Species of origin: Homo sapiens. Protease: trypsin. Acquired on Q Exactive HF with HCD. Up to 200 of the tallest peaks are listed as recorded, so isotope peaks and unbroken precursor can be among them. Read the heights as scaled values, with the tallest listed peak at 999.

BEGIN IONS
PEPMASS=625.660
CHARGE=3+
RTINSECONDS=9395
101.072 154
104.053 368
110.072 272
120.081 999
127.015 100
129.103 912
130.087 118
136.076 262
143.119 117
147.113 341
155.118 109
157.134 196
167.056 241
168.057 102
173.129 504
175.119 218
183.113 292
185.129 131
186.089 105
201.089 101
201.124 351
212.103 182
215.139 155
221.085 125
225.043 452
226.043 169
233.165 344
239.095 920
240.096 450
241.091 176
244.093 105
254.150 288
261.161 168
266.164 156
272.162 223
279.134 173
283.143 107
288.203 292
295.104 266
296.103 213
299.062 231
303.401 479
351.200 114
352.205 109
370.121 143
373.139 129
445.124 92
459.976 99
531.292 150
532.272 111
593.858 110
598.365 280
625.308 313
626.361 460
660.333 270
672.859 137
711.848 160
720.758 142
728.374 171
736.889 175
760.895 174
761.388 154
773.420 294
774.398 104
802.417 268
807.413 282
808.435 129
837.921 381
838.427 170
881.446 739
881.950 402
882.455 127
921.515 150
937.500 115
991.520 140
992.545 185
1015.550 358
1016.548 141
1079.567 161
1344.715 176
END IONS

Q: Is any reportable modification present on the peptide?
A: No, there is none to report.

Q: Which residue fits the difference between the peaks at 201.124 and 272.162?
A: The spacing of 71.038 matches alanine (A), whose residue mass is 71.037.

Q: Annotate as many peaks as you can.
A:
101.072  imm Q
104.053  imm M
173.129  a2
175.119  y1
183.113  b2-H2O
201.124  b2
254.150  b3-H2O
272.162  b3
288.203  y2
373.139  internal ENE
531.292  y4
660.333  y5
672.859  y11++
728.374  y12-NH3++
736.889  y12++
773.420  y6
802.417  y13++
837.921  y14++
838.427  y14++ isotope
881.446  y15++
881.950  y15++ isotope
882.455  y15++ 2nd isotope
1015.550  y8
1016.548  y8 isotope
1344.715  y11

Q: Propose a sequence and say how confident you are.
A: ISAMQDTINKLENELR, 99%